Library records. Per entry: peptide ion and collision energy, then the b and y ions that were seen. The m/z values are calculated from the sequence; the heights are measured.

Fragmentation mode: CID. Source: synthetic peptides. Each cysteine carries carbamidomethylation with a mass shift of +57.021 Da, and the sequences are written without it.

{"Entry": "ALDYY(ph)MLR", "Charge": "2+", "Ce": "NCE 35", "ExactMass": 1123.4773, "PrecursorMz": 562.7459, "ms2": [[175.119, 50, "y1"], [185.128, 140, "b2"], [288.203, 50, "y2"], [300.155, 170, "b3"], [413.172, 20, "y5(2+)"], [419.243, 80, "y3"], [463.219, 50, "b4"], [470.685, 460, "y6(2+)"], [527.227, 110, "y7(2+)"], [662.273, 330, "y4"], [706.248, 50, "b5"], [825.336, 390, "y5"], [837.289, 50, "b6"], [940.363, 999, "y6"], [950.373, 100, "b7"]]}

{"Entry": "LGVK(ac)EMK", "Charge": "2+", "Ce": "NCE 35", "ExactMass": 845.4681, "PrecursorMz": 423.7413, "ms2": [[147.113, 170, "y1"], [171.113, 180, "b2"], [270.181, 100, "b3"], [278.153, 809, "y2"], [338.689, 430, "y5(2+)"], [367.199, 120, "y6(2+)"], [407.196, 170, "y3"], [440.287, 100, "b4"], [569.329, 599, "b5"], [577.301, 829, "y4"], [676.370, 579, "y5"], [700.370, 200, "b6"], [733.391, 999, "y6"]]}

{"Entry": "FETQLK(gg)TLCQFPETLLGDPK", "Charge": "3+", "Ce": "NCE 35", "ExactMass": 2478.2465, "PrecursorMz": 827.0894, "ms2": [[244.166, 100, "y2"], [277.118, 60, "b2"], [359.193, 30, "y3"], [378.166, 30, "b3"], [416.214, 70, "y4"], [436.740, 30, "y8(2+)"], [485.266, 130, "y9(2+)"], [506.225, 30, "b4"], [529.298, 80, "y5"], [538.293, 20, "b8(2+)"], [558.800, 80, "y10(2+)"], [618.308, 40, "b9(2+)"], [619.309, 160, "b5"], [622.830, 40, "y11(2+)"], [642.382, 40, "y6"], [682.337, 100, "b10(2+)"], [702.845, 200, "y12(2+)"], [743.430, 100, "y7"], [755.872, 160, "b11(2+)"], [759.387, 50, "y13(2+)"], [804.398, 30, "b12(2+)"], [809.911, 190, "y14(2+)"], [861.446, 210, "b6"], [868.919, 20, "b13(2+)"], [872.472, 40, "y8"], [919.443, 20, "b14(2+)"], [930.980, 140, "y15(2+)"], [962.494, 70, "b7"], [969.525, 999, "y9"], [975.985, 40, "b15(2+)"], [987.522, 60, "y16(2+)"], [1032.527, 50, "b16(2+)"], [1051.551, 80, "y17(2+)"], [1061.038, 30, "b17(2+)"], [1075.578, 130, "b8"], [1102.075, 440, "y18(2+)"], [1116.594, 180, "y10"], [1118.551, 290, "b18(2+)"], [1167.078, 30, "b19(2+)"], [1235.609, 50, "b9"], [1244.652, 60, "y11"], [1363.667, 30, "b10"], [1404.683, 20, "y12"], [1510.736, 70, "b11"], [1618.815, 20, "y14"]]}

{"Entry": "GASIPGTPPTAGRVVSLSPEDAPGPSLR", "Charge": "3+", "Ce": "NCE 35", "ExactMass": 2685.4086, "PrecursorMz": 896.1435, "ms2": [[329.182, 20, "b4"], [519.764, 20, "y10(2+)"], [584.304, 20, "b7"], [626.362, 20, "y6"], [697.399, 30, "y7"], [781.438, 40, "b17(2+)"], [824.954, 60, "b18(2+)"], [1031.034, 20, "b22(2+)"], [1038.521, 60, "y10"], [1052.063, 240, "y21(2+)"], [1102.587, 20, "y22(2+)"], [1125.553, 20, "y11"], [1131.098, 40, "y23(2+)"], [1179.624, 999, "y24(2+)"]]}

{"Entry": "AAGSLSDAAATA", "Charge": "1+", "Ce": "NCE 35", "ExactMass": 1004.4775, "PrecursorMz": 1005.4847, "ms2": [[487.251, 33, "b6"], [602.278, 166, "b7"], [606.273, 67, "y7"], [673.315, 216, "b8"], [719.357, 17, "y8"], [744.352, 533, "b9"], [806.389, 33, "y9"], [815.389, 966, "b10"], [863.411, 83, "y10"], [916.437, 999, "b11"]]}

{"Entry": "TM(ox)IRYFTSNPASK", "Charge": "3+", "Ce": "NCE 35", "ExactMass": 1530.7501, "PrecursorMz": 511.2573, "ms2": [[234.145, 32, "y2"], [249.090, 127, "b2"], [341.173, 32, "b5(2+)"], [352.682, 79, "y7(2+)"], [362.174, 32, "b3"], [402.235, 222, "y4"], [414.707, 127, "b6(2+)"], [426.217, 238, "y8(2+)"], [465.231, 174, "b7(2+)"], [516.278, 32, "y5"], [518.276, 16, "b4"], [565.769, 63, "b9(2+)"], [585.799, 159, "y10(2+)"], [603.310, 285, "y6"], [614.295, 32, "b10(2+)"], [642.341, 999, "y11(2+)"], [681.339, 63, "b5"], [693.330, 48, "b12(2+)"], [704.357, 317, "y7"], [715.858, 143, "y12(2+)"], [828.407, 63, "b6"], [851.426, 111, "y8"], [929.455, 16, "b7"]]}

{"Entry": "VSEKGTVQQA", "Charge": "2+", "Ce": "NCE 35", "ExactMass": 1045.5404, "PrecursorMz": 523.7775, "ms2": [[187.108, 40, "b2"], [218.114, 130, "y2"], [316.150, 30, "b3"], [346.172, 130, "y3"], [366.206, 10, "y7(2+)"], [415.224, 120, "b8(2+)"], [430.727, 60, "y8(2+)"], [444.245, 140, "b4"], [445.241, 70, "y4"], [474.243, 40, "y9(2+)"], [479.254, 999, "b9(2+)"], [501.267, 120, "b5"], [546.288, 10, "y5"], [602.314, 150, "b6"], [603.310, 120, "y6"], [701.383, 390, "b7"], [731.405, 60, "y7"], [829.441, 509, "b8"], [860.447, 100, "y8"], [947.479, 40, "y9"]]}

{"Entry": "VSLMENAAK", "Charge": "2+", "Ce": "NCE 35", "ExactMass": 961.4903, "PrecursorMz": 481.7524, "ms2": [[147.113, 30, "y1"], [187.108, 230, "b2"], [218.150, 30, "y2"], [289.187, 10, "y3"], [300.192, 60, "b3"], [332.160, 20, "y6(2+)"], [388.702, 470, "y7(2+)"], [403.230, 150, "y4"], [431.232, 90, "b4"], [432.218, 80, "y8(2+)"], [532.273, 360, "y5"], [560.275, 50, "b5"], [663.313, 699, "y6"], [745.355, 30, "b7"], [776.397, 999, "y7"], [816.392, 40, "b8"], [863.429, 280, "y8"]]}

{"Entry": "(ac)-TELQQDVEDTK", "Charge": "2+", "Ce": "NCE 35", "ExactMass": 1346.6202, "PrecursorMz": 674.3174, "ms2": [[248.160, 200, "y2"], [273.108, 160, "b2"], [296.153, 70, "y5(2+)"], [353.666, 50, "y6(2+)"], [363.187, 300, "y3"], [386.192, 519, "b3"], [417.696, 100, "y7(2+)"], [481.725, 130, "y8(2+)"], [492.230, 549, "y4"], [514.251, 270, "b4"], [538.267, 350, "y9(2+)"], [591.298, 260, "y5"], [602.788, 360, "y10(2+)"], [642.309, 819, "b5"], [706.325, 999, "y6"], [757.336, 380, "b6"], [834.384, 889, "y7"], [856.405, 669, "b7"], [962.443, 490, "y8"], [985.447, 280, "b8"], [1075.527, 150, "y9"], [1100.474, 50, "b9"], [1201.522, 280, "b10"]]}

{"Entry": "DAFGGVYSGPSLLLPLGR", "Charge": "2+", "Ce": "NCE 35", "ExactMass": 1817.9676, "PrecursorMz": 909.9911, "ms2": [[442.277, 999, "y4"], [448.183, 30, "b5"], [547.251, 110, "b6"], [555.361, 390, "y5"], [668.445, 240, "y6"], [710.314, 110, "b7"], [714.914, 20, "y14(2+)"], [743.425, 90, "y15(2+)"], [781.529, 50, "y7"], [797.346, 160, "b8"], [816.959, 180, "y16(2+)"], [854.368, 120, "b9"], [965.614, 320, "y9"], [1022.636, 519, "y10"], [1038.453, 20, "b11"], [1109.668, 440, "y11"], [1151.537, 110, "b12"], [1264.621, 250, "b13"], [1272.731, 539, "y12"], [1371.799, 30, "y13"], [1377.705, 729, "b14"], [1428.821, 30, "y14"], [1485.842, 20, "y15"], [1587.842, 30, "b16"], [1644.863, 10, "b17"]]}

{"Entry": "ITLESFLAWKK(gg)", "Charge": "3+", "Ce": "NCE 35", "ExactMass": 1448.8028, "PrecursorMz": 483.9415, "ms2": [[215.139, 160, "b2"], [261.156, 70, "y1"], [288.169, 40, "y3(2+)"], [323.687, 240, "y4(2+)"], [328.223, 20, "b3"], [380.229, 80, "y5(2+)"], [389.251, 90, "y2"], [453.763, 50, "y6(2+)"], [457.266, 50, "b4"], [497.279, 40, "y7(2+)"], [544.298, 20, "b5"], [561.801, 120, "y8(2+)"], [575.330, 350, "y3"], [595.334, 40, "b10(2+)"], [618.343, 999, "y9(2+)"], [646.367, 300, "y4"], [668.867, 420, "y10(2+)"], [691.366, 160, "b6"], [759.451, 30, "y5"], [804.450, 90, "b7"], [875.487, 10, "b8"], [993.552, 20, "y7"], [1061.567, 10, "b9"]]}

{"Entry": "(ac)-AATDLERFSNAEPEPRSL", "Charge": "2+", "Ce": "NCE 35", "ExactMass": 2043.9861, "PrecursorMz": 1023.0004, "ms2": [[401.167, 50, "b4"], [472.288, 999, "y4"], [514.251, 30, "b5"], [601.330, 20, "y5"], [643.293, 20, "b6"], [698.383, 789, "y6"], [701.857, 240, "y12(2+)"], [722.839, 20, "b13(2+)"], [766.379, 110, "y13(2+)"], [799.394, 80, "b7"], [822.921, 839, "y14(2+)"], [827.426, 70, "y7"], [880.434, 60, "y15(2+)"], [898.463, 80, "y8"], [913.937, 180, "b16(2+)"], [930.958, 70, "y16(2+)"], [946.463, 30, "b8"], [957.453, 100, "b17(2+)"], [966.477, 709, "y17(2+)"], [1012.506, 20, "y9"], [1033.495, 20, "b9"], [1099.538, 100, "y10"], [1147.538, 70, "b10"], [1218.575, 100, "b11"], [1246.606, 130, "y11"], [1347.618, 929, "b12"], [1444.670, 20, "b13"], [1573.713, 769, "b14"]]}

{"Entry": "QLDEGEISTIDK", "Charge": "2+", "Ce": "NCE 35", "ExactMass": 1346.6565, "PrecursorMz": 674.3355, "ms2": [[242.150, 118, "b2"], [262.140, 176, "y2"], [338.697, 59, "y6(2+)"], [357.177, 59, "b3"], [375.224, 176, "y3"], [403.219, 59, "y7(2+)"], [431.729, 118, "y8(2+)"], [476.271, 235, "y4"], [486.219, 118, "b4"], [543.241, 118, "b5"], [553.764, 118, "y10(2+)"], [563.304, 999, "y5"], [610.306, 470, "y11(2+)"], [785.368, 118, "b7"], [805.430, 176, "y7"], [862.452, 764, "y8"], [973.447, 118, "b9"], [991.494, 176, "y9"], [1086.531, 118, "b10"], [1106.521, 529, "y10"], [1201.558, 118, "b11"], [1219.605, 59, "y11"]]}